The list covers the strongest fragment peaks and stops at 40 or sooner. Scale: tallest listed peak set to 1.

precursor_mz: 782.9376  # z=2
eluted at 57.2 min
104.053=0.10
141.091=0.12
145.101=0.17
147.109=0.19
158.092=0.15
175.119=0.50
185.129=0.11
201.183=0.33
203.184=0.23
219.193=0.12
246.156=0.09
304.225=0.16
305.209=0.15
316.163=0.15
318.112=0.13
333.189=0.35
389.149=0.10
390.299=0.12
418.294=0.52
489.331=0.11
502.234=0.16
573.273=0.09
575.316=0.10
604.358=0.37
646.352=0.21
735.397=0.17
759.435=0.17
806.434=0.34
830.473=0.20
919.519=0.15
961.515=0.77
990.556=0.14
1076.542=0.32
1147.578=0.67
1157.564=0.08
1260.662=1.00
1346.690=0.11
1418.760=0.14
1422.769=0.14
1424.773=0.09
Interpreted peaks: imm(M) 104.053, y1-NH3 158.092, y1 175.119, int AL 185.129, y2 246.156, y3-NH3 316.163, int ADM 318.112, y3 333.189, int ADMA 389.149, a1 390.299, b1 418.294, b2 489.331, y5 575.316, b3 604.358, y6 646.352, b4 735.397, y7 759.435, b5 806.434, y8 830.473, b6 919.519, y9 961.515, b7 990.556, y10 1076.542, y11 1147.578
First choice: [iTRAQ8plex]-LADMALALESAR, 99%
Mods: an iTRAQ 8-plex tag on the N-terminus | Elemental formula: C60[13C]7H117N18[15N]O21S | Calculated monoisotopic mass: 1563.8597 Da | Mass error: +0.6 ppm | Measured neutral mass: 1563.861 Da | Order not shown by the fragments: L8-E9

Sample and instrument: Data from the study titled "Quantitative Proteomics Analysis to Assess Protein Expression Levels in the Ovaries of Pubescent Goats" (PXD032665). The sample originates from Capra hircus. Sample conditions: strain: Anhui white goat; material: ovary; itraq mix: prepubertal and pubertal ovaries. Digestion: trypsin. Acquired on Q Exactive HF.